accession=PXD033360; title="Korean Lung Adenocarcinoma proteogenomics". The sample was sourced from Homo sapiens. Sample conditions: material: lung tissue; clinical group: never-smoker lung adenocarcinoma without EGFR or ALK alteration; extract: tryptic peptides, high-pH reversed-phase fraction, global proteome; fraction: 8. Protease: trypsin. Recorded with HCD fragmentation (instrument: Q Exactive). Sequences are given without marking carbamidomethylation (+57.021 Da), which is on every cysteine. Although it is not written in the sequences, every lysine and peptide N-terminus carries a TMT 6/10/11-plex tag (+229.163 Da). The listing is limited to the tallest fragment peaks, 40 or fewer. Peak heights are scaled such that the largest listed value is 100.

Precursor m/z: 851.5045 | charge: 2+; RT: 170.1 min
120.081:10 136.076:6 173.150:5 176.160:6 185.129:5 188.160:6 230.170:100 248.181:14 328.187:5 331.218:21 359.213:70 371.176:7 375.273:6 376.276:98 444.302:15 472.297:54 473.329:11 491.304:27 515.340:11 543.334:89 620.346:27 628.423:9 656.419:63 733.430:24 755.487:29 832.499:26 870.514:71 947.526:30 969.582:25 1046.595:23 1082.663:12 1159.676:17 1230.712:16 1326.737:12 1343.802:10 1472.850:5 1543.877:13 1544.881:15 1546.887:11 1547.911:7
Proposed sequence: ELALVDVIEDK [favoured]; alternatively ELALVDVLEDK [outside chance]
Labelled peaks (first sequence):
185.129: internal LA
230.170: tag ion
328.187: internal LVD
331.218: a1+
359.213: b1+
376.276: y1+
444.302: a2+
472.297: b2+
491.304: y2+
515.340: a3+
543.334: b3+
620.346: y3+
628.423: a4+
656.419: b4+
733.430: y4+
755.487: b5+
832.499: y5+
870.514: b6+
947.526: y6+
969.582: b7+
1046.595: y7+
1082.663: b8+
1159.676: y8+
1230.712: y9+
1326.737: b10+
1343.802: y10+